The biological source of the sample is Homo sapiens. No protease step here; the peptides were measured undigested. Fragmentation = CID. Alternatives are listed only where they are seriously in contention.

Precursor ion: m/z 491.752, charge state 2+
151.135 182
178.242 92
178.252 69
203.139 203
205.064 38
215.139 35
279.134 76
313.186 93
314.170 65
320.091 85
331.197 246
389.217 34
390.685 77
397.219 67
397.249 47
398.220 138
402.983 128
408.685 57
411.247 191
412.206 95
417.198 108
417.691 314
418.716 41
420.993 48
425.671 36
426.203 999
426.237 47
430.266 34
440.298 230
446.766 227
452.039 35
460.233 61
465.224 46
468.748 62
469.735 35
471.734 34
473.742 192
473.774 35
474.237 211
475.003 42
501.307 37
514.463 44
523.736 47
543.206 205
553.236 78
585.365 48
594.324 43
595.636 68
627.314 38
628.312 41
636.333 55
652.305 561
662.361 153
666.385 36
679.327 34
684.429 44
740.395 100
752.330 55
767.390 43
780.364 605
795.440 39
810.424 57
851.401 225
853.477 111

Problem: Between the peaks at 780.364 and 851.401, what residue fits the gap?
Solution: Here the gap is 71.037, a match for alanine (A) with its residue mass of 71.037.

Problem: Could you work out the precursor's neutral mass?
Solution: 981.489 Da; that is (m/z − 1.00728) times 2.

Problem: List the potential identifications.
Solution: THDQAVQAL, confident, 99%

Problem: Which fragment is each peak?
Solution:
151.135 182 n/a
178.242 92 n/a
178.252 69 n/a
203.139 203 y2
205.064 38 n/a
215.139 35 n/a
279.134 76 n/a
313.186 93 y3-H2O
314.170 65 y3-NH3
320.091 85 n/a
331.197 246 y3
389.217 34 n/a
390.685 77 b7++
397.219 67 n/a
397.249 47 n/a
398.220 138 n/a
402.983 128 n/a
408.685 57 n/a
411.247 191 n/a
412.206 95 n/a
417.198 108 b8-H2O++
417.691 314 b8-NH3++
418.716 41 n/a
420.993 48 n/a
425.671 36 n/a
426.203 999 b8++
426.237 47 n/a
430.266 34 y4
440.298 230 n/a
446.766 227 n/a
452.039 35 n/a
460.233 61 n/a
465.224 46 n/a
468.748 62 n/a
469.735 35 n/a
471.734 34 n/a
473.742 192 n/a
473.774 35 n/a
474.237 211 n/a
475.003 42 n/a
501.307 37 y5
514.463 44 n/a
523.736 47 n/a
543.206 205 n/a
553.236 78 b5
585.365 48 n/a
594.324 43 n/a
595.636 68 n/a
627.314 38 n/a
628.312 41 n/a
636.333 55 n/a
652.305 561 b6
662.361 153 n/a
666.385 36 n/a
679.327 34 n/a
684.429 44 n/a
740.395 100 n/a
752.330 55 n/a
767.390 43 n/a
780.364 605 b7
795.440 39 n/a
810.424 57 n/a
851.401 225 b8
853.477 111 n/a
Probable second peptide in the scan: KLLTEVHAA (2+, m/z 491.29): 397.219: y4, 585.365: b5, 627.314: y6, 684.429: b6, 740.395: y7, 853.477: y8